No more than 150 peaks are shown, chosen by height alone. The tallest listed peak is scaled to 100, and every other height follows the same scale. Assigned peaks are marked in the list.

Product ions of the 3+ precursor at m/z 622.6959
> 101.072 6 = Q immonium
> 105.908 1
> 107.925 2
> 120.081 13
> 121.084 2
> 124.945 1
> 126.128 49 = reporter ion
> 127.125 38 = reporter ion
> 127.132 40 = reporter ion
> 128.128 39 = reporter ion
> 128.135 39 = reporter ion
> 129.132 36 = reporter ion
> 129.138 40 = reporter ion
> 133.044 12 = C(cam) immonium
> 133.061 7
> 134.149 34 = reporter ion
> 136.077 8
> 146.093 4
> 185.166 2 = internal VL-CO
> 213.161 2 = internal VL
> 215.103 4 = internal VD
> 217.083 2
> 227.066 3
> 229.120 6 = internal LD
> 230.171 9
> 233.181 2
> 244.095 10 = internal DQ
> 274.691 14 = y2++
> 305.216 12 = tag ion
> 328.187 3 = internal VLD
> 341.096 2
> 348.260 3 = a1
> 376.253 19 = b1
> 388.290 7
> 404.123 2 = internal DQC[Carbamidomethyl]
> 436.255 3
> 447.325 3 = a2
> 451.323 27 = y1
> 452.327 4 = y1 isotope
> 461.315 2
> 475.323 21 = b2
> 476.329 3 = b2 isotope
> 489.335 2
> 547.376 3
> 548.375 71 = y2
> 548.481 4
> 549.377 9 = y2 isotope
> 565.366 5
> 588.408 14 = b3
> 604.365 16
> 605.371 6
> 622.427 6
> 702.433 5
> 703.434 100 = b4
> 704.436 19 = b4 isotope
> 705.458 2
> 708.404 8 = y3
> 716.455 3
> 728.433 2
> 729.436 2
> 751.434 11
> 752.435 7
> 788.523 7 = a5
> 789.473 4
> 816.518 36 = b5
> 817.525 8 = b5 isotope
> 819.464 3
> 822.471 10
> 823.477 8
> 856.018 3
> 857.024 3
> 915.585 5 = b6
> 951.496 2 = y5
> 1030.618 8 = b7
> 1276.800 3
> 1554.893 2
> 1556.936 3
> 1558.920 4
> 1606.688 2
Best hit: [TMTpro]-AVLDLVDQC[Carbamidomethyl]PK[TMTpro]
Certainty: confident
Runners-up: -
Molecular formula: C70[13C]14H142N16[15N]4O24S | Explained intensity: 80% | Bond coverage: 10 of 10 | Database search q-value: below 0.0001 | Species: Mus musculus | Neutral mass: 1865.066 Da | Order not shown by the fragments: none
Likely also present: [TMTpro]-ALDFAVSEYNK[TMTpro] (3+), giving b2 489.335, y2 565.366, b3 604.365, y3 728.433, b4 751.434, b5 822.471

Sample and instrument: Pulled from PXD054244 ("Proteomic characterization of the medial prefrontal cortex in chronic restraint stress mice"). organism=Mus musculus. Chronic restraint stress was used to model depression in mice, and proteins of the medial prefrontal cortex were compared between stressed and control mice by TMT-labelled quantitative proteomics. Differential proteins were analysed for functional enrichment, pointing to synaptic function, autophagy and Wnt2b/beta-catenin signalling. The sample: material: medial prefrontal cortex. The digestion used trypsin. Mass spectrometer: Orbitrap Fusion Lumos.